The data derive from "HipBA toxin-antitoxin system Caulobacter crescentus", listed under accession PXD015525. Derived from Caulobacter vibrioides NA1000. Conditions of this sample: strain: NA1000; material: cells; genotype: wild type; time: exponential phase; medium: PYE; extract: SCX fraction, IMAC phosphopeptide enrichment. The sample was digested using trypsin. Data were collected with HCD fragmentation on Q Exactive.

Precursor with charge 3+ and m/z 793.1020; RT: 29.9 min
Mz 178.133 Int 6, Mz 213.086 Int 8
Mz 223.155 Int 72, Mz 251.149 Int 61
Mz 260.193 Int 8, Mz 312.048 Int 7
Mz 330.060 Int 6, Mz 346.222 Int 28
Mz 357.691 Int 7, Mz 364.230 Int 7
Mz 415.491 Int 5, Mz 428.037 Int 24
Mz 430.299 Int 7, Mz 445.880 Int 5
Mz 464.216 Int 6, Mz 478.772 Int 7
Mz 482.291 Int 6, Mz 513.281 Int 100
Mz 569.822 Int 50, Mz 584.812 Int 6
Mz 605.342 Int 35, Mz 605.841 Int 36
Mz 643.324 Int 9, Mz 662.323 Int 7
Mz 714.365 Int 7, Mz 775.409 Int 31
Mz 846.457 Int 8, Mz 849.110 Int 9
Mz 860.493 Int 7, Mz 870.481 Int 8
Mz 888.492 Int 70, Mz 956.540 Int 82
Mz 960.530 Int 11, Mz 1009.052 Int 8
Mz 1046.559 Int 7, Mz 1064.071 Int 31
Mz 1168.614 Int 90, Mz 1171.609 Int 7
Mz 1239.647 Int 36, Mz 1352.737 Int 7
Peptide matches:
  HILFTYLHLAPDPAQTEGLLK [confident, 99%]
Modifications: none; Elemental formula: C112H173N27O30; Monoisotopic mass: 2376.2842 Da; Precursor error: +0.0 ppm; Explained intensity: 84%; Protein match: Alanine dehydrogenase (CCNA_03689, A0A0H3CC84); Residues: 89-109; Taxon: Caulobacter vibrioides; Observed mass: 2376.284 Da; Stretches of unproven order: H1-I2, F4-Y6, P11-D12, P13-E17, G18-L19, L20-K21
Annotated peaks: 260.193 y2 | 430.299 y4 | 956.540 y9 | 478.772 y9++ | 1168.614 y11 | 584.812 y11++ | 1239.647 y12 | 1352.737 y13 | 1064.071 y19++ | 251.149 b2 | 364.230 b3 | 775.409 b6 | 888.492 b7 | 513.281 b8++ | 569.822 b9++ | 605.342 b10++ | 346.222 b3-H2O | 870.481 b7-H2O | 223.155 a2 | 860.493 a7 | 213.086 int(PD) | 605.841 b10++ M+1